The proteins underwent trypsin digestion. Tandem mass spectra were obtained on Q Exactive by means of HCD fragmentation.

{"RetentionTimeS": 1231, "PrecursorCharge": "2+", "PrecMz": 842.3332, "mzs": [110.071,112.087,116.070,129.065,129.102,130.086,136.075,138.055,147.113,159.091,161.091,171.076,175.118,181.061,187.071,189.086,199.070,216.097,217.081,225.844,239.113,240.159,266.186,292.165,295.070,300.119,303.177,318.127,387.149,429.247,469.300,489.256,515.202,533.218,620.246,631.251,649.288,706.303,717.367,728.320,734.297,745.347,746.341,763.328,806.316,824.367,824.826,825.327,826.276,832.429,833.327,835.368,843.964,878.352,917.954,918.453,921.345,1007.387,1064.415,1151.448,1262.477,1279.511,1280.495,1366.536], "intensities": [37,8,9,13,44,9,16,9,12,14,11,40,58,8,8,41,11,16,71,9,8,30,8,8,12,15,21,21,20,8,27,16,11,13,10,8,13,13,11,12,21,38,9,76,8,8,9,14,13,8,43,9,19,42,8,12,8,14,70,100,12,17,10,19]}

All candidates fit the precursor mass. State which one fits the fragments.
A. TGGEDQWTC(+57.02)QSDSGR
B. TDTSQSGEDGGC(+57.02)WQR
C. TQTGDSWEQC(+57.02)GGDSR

The answer is TDTSQSGEDGGC(+57.02)WQR, option B. The number of matched b and y ions is 3 for A, 19 for B and 1 for C.

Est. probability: 99%
Annotation: y1 = 175.118, y2 = 303.177, y3 = 489.256, y4 = 649.288, y5 = 706.303, y6 = 763.328, y7 = 878.352, y8 = 1007.387, y9 = 1064.415, y10 = 1151.448, y11 = 1279.511, y12 = 1366.536, y13++ = 734.297, b2 = 217.081, b3 = 318.127, b5 = 533.218, b6 = 620.246, b8 = 806.316, b9 = 921.345, y11-NH3 = 1262.477, y11-H2O++ = 631.251, b2-H2O = 199.070, b3-H2O = 300.119, b4-H2O = 387.149, b5-H2O = 515.202, a2 = 189.086, precursor-H2O++ = 833.327, int(GE) = 187.071, int(SQ) = 216.097, R-NH3 immonium = 112.087, W immonium = 159.091